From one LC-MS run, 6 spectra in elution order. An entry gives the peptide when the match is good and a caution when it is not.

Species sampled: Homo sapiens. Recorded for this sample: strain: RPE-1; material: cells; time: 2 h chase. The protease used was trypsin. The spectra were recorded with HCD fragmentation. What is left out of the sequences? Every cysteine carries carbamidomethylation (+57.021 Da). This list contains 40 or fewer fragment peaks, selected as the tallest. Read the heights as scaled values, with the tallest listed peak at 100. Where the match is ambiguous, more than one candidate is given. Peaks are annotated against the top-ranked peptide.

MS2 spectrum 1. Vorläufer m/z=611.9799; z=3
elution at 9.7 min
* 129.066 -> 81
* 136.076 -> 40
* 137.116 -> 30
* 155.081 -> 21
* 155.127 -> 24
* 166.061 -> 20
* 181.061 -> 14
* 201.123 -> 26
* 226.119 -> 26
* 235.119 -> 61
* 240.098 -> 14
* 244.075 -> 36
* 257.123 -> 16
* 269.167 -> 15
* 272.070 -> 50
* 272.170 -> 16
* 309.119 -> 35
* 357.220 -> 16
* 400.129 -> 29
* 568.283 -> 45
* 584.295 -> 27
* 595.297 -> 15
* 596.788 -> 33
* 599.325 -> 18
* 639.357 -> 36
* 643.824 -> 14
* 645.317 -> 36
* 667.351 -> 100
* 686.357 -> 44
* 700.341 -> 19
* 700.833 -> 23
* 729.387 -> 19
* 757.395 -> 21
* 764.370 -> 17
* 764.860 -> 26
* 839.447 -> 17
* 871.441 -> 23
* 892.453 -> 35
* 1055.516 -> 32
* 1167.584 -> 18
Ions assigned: {"272.170": "y2 +PR", "599.325": "y5 +AQQ", "686.357": "y6 +S", "757.395": "y7 +A", "871.441": "y8 +N", "1167.584": "y12", "584.295": "y12²⁺", "568.283": "b6", "667.351": "b7 +V", "645.317": "b15-NH3²⁺", "639.357": "a7", "226.119": "internal PGA", "257.123": "internal AAN"}
Proposed peptide: RDPGAAVPGAANASAQQPR (confidence 0.90)

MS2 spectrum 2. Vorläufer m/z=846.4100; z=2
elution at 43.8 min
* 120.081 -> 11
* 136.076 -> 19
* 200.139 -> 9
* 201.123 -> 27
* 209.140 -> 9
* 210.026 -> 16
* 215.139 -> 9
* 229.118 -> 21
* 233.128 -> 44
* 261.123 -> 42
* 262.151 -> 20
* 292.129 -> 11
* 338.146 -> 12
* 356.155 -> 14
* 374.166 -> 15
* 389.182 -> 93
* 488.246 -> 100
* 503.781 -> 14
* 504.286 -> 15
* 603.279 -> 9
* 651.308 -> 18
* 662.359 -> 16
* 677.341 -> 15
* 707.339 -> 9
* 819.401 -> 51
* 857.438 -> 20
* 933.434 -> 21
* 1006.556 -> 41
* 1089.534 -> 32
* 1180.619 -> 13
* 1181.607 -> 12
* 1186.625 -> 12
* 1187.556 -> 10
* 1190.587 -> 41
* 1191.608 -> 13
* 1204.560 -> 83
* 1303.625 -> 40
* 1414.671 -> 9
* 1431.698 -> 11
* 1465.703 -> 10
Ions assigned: {"262.151": "y2 +SR", "651.308": "y5 +YPE", "819.401": "y7 +PA", "933.434": "y8 +N", "1089.534": "y10 +GV", "1303.625": "y12 +VN[Deamidated]", "1431.698": "y13 +Q", "261.123": "b2 +PY", "389.182": "b3 +Q", "488.246": "b4 +V", "603.279": "b5 +N[Deamidated]", "1204.560": "b11", "374.166": "y3-NH3", "1414.671": "y13-NH3", "707.339": "y13-H2O²⁺", "233.128": "a2", "292.129": "internal YQ", "136.076": "Imm-Y"}
Proposed peptide: PYQVN[Deamidated]GVNPAYPESR (confidence 0.90)

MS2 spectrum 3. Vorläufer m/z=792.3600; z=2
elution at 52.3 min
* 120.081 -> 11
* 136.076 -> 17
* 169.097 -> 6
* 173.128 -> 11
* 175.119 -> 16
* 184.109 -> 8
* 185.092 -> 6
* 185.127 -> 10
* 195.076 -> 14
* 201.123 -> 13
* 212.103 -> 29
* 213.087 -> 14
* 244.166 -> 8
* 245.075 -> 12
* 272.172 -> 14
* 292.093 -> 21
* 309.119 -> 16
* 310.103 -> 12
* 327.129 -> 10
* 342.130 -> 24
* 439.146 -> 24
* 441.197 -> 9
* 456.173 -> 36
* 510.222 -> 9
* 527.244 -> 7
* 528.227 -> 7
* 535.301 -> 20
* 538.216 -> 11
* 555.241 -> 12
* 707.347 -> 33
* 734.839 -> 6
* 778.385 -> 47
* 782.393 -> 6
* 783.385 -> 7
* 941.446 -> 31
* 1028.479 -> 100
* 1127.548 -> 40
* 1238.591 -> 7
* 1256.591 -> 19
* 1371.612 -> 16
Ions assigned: {"175.119": "y1 +R", "535.301": "y4 +NFV", "707.347": "y6 +GD", "778.385": "y7 +A", "941.446": "y8 +Y", "1028.479": "y9 +S", "1127.548": "y10 +V", "1256.591": "y11 +E", "1371.612": "y12 +D", "734.839": "y13²⁺ +P", "212.103": "b2 +NP", "327.129": "b3 +D", "456.173": "b4 +E", "555.241": "b5 +V", "1238.591": "y11-H2O", "195.076": "b2-NH3", "309.119": "b3-H2O", "310.103": "b3-NH3", "439.146": "b4-NH3", "538.216": "b5-NH3", "184.109": "a2", "527.244": "a5", "185.092": "internal PD-CO", "213.087": "internal PD", "245.075": "internal DE", "342.130": "internal PDE", "441.197": "internal PDEV", "528.227": "internal PDEVS", "120.081": "Imm-F", "136.076": "Imm-Y"}
Proposed peptide: NPDEVSYAGDNFVR with an M+1 precursor (confidence 0.90)

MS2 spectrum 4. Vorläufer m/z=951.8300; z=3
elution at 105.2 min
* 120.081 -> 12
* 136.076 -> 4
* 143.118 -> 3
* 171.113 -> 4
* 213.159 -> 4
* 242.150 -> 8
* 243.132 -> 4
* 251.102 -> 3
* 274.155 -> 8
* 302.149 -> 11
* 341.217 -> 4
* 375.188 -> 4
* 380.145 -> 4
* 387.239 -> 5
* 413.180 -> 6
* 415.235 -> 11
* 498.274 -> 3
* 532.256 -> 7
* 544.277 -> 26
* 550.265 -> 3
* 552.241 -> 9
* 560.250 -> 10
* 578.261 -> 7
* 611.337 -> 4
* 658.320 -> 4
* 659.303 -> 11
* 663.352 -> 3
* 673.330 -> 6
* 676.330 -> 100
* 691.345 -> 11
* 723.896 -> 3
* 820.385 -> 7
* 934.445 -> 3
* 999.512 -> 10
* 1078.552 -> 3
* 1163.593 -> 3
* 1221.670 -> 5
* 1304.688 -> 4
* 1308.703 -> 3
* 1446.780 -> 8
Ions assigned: {"1221.670": "y13", "611.337": "y13²⁺", "1446.780": "y15 +PQ", "723.896": "y15²⁺", "999.512": "y21²⁺", "1078.552": "y23²⁺ +GT", "1163.593": "y25²⁺ +GI", "171.113": "b2 +AV", "242.150": "b3 +A", "341.217": "b4 +V", "143.118": "a2"}
Proposed peptide: AVAVWGIGTPGGPQDPQPGLTAHVVSAGGR with an M+1 precursor (confidence 0.90)

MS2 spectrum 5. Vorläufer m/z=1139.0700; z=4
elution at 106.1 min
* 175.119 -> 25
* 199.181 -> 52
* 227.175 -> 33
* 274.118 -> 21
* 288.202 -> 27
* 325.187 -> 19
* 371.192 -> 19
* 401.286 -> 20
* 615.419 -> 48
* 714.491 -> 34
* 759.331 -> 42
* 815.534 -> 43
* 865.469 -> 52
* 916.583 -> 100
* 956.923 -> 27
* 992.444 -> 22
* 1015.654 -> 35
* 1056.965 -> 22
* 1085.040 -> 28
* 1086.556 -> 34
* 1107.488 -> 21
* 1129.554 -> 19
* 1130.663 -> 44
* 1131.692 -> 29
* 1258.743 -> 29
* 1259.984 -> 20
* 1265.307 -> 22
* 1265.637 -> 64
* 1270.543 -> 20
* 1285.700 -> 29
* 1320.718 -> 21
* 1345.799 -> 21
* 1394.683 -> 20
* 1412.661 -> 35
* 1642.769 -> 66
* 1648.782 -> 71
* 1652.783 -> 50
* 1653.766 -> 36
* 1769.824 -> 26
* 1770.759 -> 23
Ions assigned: {"175.119": "y1 +R", "288.202": "y2 +L", "401.286": "y3 +L", "615.419": "y5 +TL", "714.491": "y6 +V", "815.534": "y7 +T", "916.583": "y8 +T", "1015.654": "y9 +V", "1130.663": "y10 +D", "1258.743": "y11 +Q", "865.469": "y16²⁺", "1320.718": "y25²⁺", "1265.307": "y34³⁺", "1394.683": "y37³⁺ +CEV", "371.192": "b3 +LEQ", "759.331": "b6 +CEV", "956.923": "b15²⁺", "992.444": "b16²⁺ +A", "1056.965": "b17²⁺ +E", "199.181": "internal LL-CO", "227.175": "internal LL", "1265.637": "y34³⁺ M+1"}
Proposed peptide: LEQCEVPEREEQEQQAEVSKPTPTPEGTSQDVTTVTLLLR with an M+1 precursor (confidence 0.90)

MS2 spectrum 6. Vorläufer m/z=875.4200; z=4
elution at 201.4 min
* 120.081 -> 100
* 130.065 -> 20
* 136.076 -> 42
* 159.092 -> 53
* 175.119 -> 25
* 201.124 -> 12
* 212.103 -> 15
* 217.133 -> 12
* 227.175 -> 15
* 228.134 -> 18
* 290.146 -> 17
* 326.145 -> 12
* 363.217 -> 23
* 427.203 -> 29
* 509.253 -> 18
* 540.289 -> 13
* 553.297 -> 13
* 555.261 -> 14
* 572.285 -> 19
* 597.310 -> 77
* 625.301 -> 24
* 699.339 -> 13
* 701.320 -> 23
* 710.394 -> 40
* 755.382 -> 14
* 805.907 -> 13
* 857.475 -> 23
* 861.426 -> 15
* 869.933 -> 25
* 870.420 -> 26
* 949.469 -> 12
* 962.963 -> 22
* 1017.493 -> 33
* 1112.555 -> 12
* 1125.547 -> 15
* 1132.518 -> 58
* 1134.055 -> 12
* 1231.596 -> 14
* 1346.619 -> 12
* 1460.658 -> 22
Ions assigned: {"175.119": "y1 +R", "290.146": "y2 +D", "427.203": "y3 +H", "540.289": "y4 +L", "597.310": "y5 +G", "710.394": "y6 +L", "857.475": "y7 +F", "1017.493": "y8 +C", "509.253": "y8²⁺", "1132.518": "y9 +D", "1231.596": "y10 +V", "1346.619": "y11 +D", "1460.658": "y12 +N", "572.285": "b5", "701.320": "b6 +E", "1112.555": "b10", "625.301": "b11²⁺ +H", "755.382": "b13²⁺ +FI", "805.907": "b14²⁺ +T", "869.933": "b15²⁺ +Q", "962.963": "b16²⁺ +W", "1134.055": "b19²⁺ +LND", "555.261": "b5-NH3", "861.426": "b15-NH3²⁺", "1125.547": "b19-NH3²⁺", "217.133": "a2", "201.124": "internal VT", "212.103": "internal PN", "228.134": "internal LN", "326.145": "internal PNN", "120.081": "Imm-F", "159.092": "Imm-W"}
Proposed peptide: FPNNVEPVTNHFITQWLNDVDCFLGLHDR with an M+1 precursor (confidence 0.75) / FPNNVEPVTNHFITQ[Deamidated]WLNDVDCFLGLHDR (confidence 0.10)
Deamidation and a 13C precursor both add about 1 Da.